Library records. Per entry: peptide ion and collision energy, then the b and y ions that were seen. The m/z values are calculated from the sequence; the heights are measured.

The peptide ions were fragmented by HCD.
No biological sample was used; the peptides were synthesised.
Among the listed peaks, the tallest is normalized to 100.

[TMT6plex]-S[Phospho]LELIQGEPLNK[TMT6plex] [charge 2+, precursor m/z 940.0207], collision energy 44
376.276;100% y1 | 397.169;15% b1 | 490.319;44% y2 |
603.403;16% y3 | 639.295;26% b3 | 700.456;92% y4 |
752.379;11% b4 | 886.520;19% y6 | 1014.578;8% y7

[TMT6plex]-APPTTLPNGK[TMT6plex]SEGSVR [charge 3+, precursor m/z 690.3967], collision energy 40
175.119;39% y1 | 274.187;3% y2 | 301.207;100% b1 |
361.219;1% y3 | 398.260;15% b2 | 418.241;28% y4 |
496.290;2% y7 2+ | 524.801;6% y8 2+ | 547.283;5% y5 |
581.823;2% y9 2+ | 596.361;12% b4 | 630.349;64% y10 2+ |
634.315;10% y6 | 686.891;12% y11 2+ | 697.408;24% b5 |
718.437;1% b10 2+ | 737.415;10% y12 2+ | 787.939;14% y13 2+ |
810.492;9% b6 | 826.475;3% b12 2+ | 836.465;41% y14 2+ |
854.985;4% b13 2+ | 884.991;58% y15 2+ | 898.501;2% b14 2+ |
948.036;3% b15 2+ | 991.573;2% y7 | 1048.595;7% y8 |
1162.638;10% y9 | 1259.691;77% y10 | 1372.775;7% y11 |
1473.822;6% y12 | 1574.870;6% y13 | 1671.923;10% y14

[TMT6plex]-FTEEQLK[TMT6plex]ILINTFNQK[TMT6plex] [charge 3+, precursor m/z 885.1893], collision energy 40
376.276;41% y1 | 377.239;26% b1 | 478.286;14% b2 |
504.334;25% y2 | 607.329;24% b3 | 618.377;33% y3 |
667.890;100% b7 2+ | 724.432;55% b8 2+ | 736.371;28% b4 |
765.446;22% y4 | 780.974;49% b9 2+ | 837.516;16% b10 2+ |
839.027;4% y10 2+ | 864.430;48% b5 | 866.493;24% y5 |
894.537;17% b11 2+ | 895.569;5% y11 2+ | 945.061;5% b12 2+ |
959.598;5% y12 2+ | 977.514;29% b6 | 980.536;42% y6 |
1018.595;2% b13 2+ | 1024.119;3% y13 2+ | 1075.617;7% b14 2+ |
1093.620;26% y7 | 1139.165;4% y15 2+ | 1139.646;5% b15 2+ |
1206.704;24% y8 | 1319.788;13% y9 | 1334.772;13% b7 |
1447.856;6% b8 | 1560.940;5% b9 | 1674.024;2% b10

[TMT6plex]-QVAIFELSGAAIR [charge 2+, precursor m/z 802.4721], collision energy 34
175.119;46% y1 | 288.203;4% y2 | 358.229;100% b1 |
359.240;10% y3 | 430.277;2% y4 | 457.297;54% b2 |
487.299;6% y5 | 528.334;48% b3 | 574.331;8% y6 |
623.861;2% y12 2+ | 641.418;36% b4 | 687.415;23% y7 |
788.487;13% b5 | 816.457;10% y8 | 917.529;20% b6 |
963.526;21% y9 | 1030.613;5% b7 | 1076.610;13% y10 |
1117.646;3% b8 | 1147.647;27% y11 | 1174.667;2% b9 |
1245.704;4% b10 | 1246.715;24% y12 | 1316.741;4% b11 |
1429.825;2% b12

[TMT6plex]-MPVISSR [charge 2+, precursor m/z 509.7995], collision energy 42
175.119;100% y1 | 262.151;6% y2 | 349.183;5% y3 |
361.211;48% b1 | 458.263;10% b2 | 462.267;10% y4 |
557.332;48% b3 | 658.388;61% y6 | 670.416;16% b4 |
757.448;4% b5

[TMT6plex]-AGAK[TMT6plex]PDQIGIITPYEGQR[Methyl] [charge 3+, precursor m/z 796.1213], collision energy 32
189.135;7% y1 | 301.207;4% b1 | 358.229;1% b2 |
374.215;12% y3 | 382.190;3% y6 2+ | 393.766;12% b4 2+ |
429.266;2% b3 | 432.714;1% y7 2+ | 499.805;100% b6 2+ |
563.835;22% b7 2+ | 620.377;19% b8 2+ | 648.887;24% b9 2+ |
705.429;28% b10 2+ | 761.971;18% b11 2+ | 763.373;14% y6 |
812.495;15% b12 2+ | 864.421;10% y7 | 977.505;8% y8 |
998.604;1% b6 | 1007.075;2% b15 2+ | 1043.578;3% y17 2+ |
1090.589;2% y9 | 1147.611;9% y10 | 1260.695;2% y11 |
1388.753;10% y12 | 1600.833;2% y14

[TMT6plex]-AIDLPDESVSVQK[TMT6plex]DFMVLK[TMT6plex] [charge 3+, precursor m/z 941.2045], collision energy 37
301.207;29% b1 | 376.276;37% y1 | 414.291;20% b2 |
489.360;19% y2 | 529.318;100% b3 | 588.428;8% y3 |
642.402;36% b4 | 669.915;7% y7 2+ | 719.469;7% y4 |
733.944;7% y8 2+ | 783.478;3% y9 2+ | 826.994;8% y10 2+ |
854.482;15% b6 | 866.537;20% y5 | 920.044;8% y12 2+ |
978.538;15% b14 2+ | 981.564;8% y6 | 984.566;8% y13 2+ |
1052.072;3% b15 2+ | 1090.605;22% y15 2+ | 1117.593;7% b16 2+ |
1147.148;12% y16 2+ | 1167.127;5% b17 2+

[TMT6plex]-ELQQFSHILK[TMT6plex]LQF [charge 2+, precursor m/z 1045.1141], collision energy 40
359.213;100% b1 | 472.297;37% b2 | 600.355;50% b3 |
728.414;62% b4 | 764.487;31% y4 | 842.003;22% b10 2+ |
875.482;40% b5 | 877.571;29% y5 | 962.514;40% b6 |
990.655;19% y6 | 1099.573;63% b7 | 1127.714;14% y7 |
1212.657;28% b8 | 1214.746;9% y8 | 1325.741;19% b9

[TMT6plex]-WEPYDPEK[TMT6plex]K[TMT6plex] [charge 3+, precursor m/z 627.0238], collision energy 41
367.270;8% y2 2+ | 376.276;21% y1 | 416.250;38% b1 |
431.792;3% y3 2+ | 480.318;100% y4 2+ | 537.832;2% y5 2+ |
545.292;54% b2 | 619.363;2% y6 2+ | 642.345;5% b3 |
667.890;11% y7 2+ | 732.411;2% y8 2+ | 733.534;5% y2 |
920.435;33% b5 | 959.629;16% y4 | 1074.656;2% y5 |
1146.531;1% b7 | 1237.719;1% y6 | 1334.772;2% y7

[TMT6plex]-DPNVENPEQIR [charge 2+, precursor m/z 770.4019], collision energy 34
175.119;17% y1 | 288.203;2% y2 | 345.197;100% b1 |
416.262;13% y3 | 442.250;2% b2 | 556.293;8% b3 |
598.307;5% y10 2+ | 642.357;14% y5 | 655.361;9% b4 |
756.400;22% y6 | 784.404;19% b5 | 885.442;10% y7 |
898.447;25% b6 | 984.511;5% y8 | 1098.554;3% y9 |
1124.542;7% b8 | 1195.607;76% y10 | 1252.601;4% b9 |
1365.685;2% b10

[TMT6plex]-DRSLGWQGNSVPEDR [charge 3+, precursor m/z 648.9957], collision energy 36
175.119;100% y1 | 251.153;13% b2 2+ | 258.624;13% y4 2+ |
290.146;77% y2 | 294.669;6% b3 2+ | 345.197;10% b1 |
379.722;10% b5 2+ | 419.188;3% y3 | 472.761;13% b6 2+ |
516.241;84% y4 | 536.790;32% b7 2+ | 565.301;19% b8 2+ |
615.310;16% y5 | 622.323;61% b9 2+ | 665.839;77% b10 2+ |
702.342;26% y6 | 715.373;35% b11 2+ | 758.436;10% b5 |
800.895;13% y14 2+ | 816.385;16% y7 | 828.421;23% b13 2+ |
873.406;61% y8 | 885.934;26% b14 2+ | 944.515;13% b6 |
1001.465;13% y9 | 1072.574;6% b7 | 1129.595;3% b8 |
1187.544;3% y10 | 1243.638;3% b9 | 1330.670;6% b10 |
1357.650;6% y12 | 1429.739;6% b11

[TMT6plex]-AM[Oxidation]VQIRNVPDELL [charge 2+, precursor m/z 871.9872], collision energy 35
132.102;11% y1 | 245.186;17% y2 | 301.207;89% b1 |
448.243;17% b2 | 472.781;17% b6 2+ | 529.803;22% b7 2+ |
579.337;22% b8 2+ | 586.308;33% y5 | 675.370;28% b4 |
685.377;100% y6 | 749.898;50% b11 2+ | 788.454;17% b5 |
806.440;17% b12 2+ | 955.521;17% y8 | 1068.605;11% y9 |
1196.663;17% y10 | 1295.732;22% y11

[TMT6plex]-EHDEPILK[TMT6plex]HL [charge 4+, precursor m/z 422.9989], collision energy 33
132.102;8% y1 | 248.639;58% b2 2+ | 269.161;45% y2 |
306.153;100% b3 2+ | 313.713;8% y3 2+ | 317.218;7% y6 3+ |
359.213;45% b1 | 370.255;21% y4 2+ | 370.674;69% b4 2+ |
419.201;84% b5 2+ | 426.797;12% y5 2+ | 444.261;3% y9 3+ |
474.278;21% b8 3+ | 475.323;47% y6 2+ | 475.743;17% b6 2+ |
496.272;26% b2 | 519.964;1% b9 3+ | 539.845;2% y7 2+ |
597.358;5% y8 2+ | 611.299;26% b3 | 626.419;16% y3 |
710.914;8% b8 2+ | 739.503;10% y4 | 740.341;29% b4 |
852.587;2% y5 | 950.478;2% b6

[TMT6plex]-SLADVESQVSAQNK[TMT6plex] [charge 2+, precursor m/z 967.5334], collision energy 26
317.202;15% b1 | 376.276;24% y1 | 430.286;22% b2 |
490.319;25% y2 | 501.323;27% b3 | 616.350;100% b4 |
618.377;20% y3 | 689.414;21% y4 | 715.419;32% b5 |
776.446;58% y5 | 809.436;2% y13 2+ | 844.461;42% b6 |
875.515;25% y6 | 931.493;17% b7 | 1003.573;14% y7 |
1059.552;23% b8 | 1090.605;41% y8 | 1158.620;38% b9 |
1219.648;34% y9 | 1245.652;13% b10 | 1316.690;8% b11 |
1318.716;56% y10 | 1433.743;18% y11 | 1444.748;11% b12 |
1504.781;15% y12 | 1558.791;8% b13